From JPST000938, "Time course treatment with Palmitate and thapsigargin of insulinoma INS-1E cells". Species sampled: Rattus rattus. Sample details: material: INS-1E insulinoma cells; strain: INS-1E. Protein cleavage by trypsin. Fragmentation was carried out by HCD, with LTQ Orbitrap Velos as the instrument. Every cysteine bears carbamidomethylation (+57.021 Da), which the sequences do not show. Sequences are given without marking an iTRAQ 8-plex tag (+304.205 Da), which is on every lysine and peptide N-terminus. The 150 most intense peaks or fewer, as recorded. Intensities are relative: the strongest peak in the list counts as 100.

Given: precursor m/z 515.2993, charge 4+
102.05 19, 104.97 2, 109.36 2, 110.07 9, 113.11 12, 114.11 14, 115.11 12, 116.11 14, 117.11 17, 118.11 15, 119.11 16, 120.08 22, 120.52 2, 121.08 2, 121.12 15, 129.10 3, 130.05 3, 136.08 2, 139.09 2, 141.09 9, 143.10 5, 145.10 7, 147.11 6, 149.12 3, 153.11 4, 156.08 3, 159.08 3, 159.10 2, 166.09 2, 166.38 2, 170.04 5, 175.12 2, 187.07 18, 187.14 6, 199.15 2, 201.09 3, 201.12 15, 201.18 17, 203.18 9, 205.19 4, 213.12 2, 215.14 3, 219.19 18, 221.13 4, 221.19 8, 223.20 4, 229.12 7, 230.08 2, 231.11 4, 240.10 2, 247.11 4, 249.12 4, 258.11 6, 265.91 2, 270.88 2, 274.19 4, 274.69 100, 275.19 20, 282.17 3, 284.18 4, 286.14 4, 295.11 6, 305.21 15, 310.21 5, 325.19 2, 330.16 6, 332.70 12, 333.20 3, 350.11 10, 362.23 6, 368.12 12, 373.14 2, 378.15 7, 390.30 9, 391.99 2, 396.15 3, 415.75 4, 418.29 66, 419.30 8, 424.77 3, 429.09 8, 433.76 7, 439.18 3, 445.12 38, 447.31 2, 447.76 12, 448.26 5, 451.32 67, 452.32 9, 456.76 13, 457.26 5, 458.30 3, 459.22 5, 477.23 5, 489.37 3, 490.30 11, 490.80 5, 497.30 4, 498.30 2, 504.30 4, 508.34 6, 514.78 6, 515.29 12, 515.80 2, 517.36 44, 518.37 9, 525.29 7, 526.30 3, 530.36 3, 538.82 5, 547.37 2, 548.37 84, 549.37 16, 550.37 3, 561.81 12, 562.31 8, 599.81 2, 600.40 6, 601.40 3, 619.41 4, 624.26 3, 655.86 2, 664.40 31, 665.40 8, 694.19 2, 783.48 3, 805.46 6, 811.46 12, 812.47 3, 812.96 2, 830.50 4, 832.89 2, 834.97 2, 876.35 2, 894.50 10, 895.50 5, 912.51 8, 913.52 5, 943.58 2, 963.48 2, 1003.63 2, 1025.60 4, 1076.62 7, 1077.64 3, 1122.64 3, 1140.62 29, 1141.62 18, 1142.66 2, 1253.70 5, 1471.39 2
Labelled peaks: y1+ +K at 451.32; y2+ +P at 548.37; y2++ at 274.69; y3++ +A at 310.21; b1+ +I at 418.29; b2+ +V at 517.36; b3+ +M[Oxidation] at 664.40; b4+ +F at 811.46; b5+ +T at 912.51; b6+ +I at 1025.60; b7+ +D at 1140.62; b8+ +I at 1253.70; y2-H2O+ at 530.36; y3-H2O+ at 601.40; b3-CH4SO+ at 600.40; b5-H2O+ at 894.50; b7-CH4SO+ at 1076.62; a1+ at 390.30; a2+ at 489.37; a4+ at 783.48; parent++++ at 515.29; int(GE-CO) at 159.08; int(GE) at 187.07; int(TI-CO) at 187.14; int(EA) at 201.09; int(ID-CO) at 201.12; int(TI) at 215.14; int(FT-CO) at 221.13; int(ID) at 229.12; int(FT-H2O) at 231.11; int(GEA-H2O) at 240.10; int(VM[Oxidation]) at 247.11; int(FT) at 249.12; int(GEA) at 258.11; int(DIG) at 286.14; int(M[Oxidation]F) at 295.11; int(TID) at 330.16; int(FTID) at 477.23; immonium E at 102.05; intact tag at 305.21; tag reporter at 113.11; tag reporter at 114.11; tag reporter at 115.11; tag reporter at 116.11; tag reporter at 117.11; tag reporter at 118.11; tag reporter at 119.11; tag reporter at 121.12; y2++ iso1 at 275.19; b1+ iso1 at 419.30; y1+ iso1 at 452.32; b2+ iso1 at 518.37; y2+ iso1 at 549.37; y2+ iso2 at 550.37; b3+ iso1 at 665.40; b4+ iso1 at 812.47; b5-H2O+ iso1 at 895.50; b5+ iso1 at 913.52; b7-CH4SO+ iso1 at 1077.64; b7+ iso1 at 1141.62
Proposed sequence: IVM[Oxidation]FTIDIGEAPK [99%]
Modifications: oxidation on M3
Elemental formula: C80[13C]14H156N20[15N]2O26S
Theoretical neutral mass: 2057.1692 Da
Precursor error: -0.5 ppm
Share of listed intensity explained: 65%
Cleavages seen: 11 of 12
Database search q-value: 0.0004
Neutral mass: 2057.168 Da
Order not shown by the fragments: G9-E10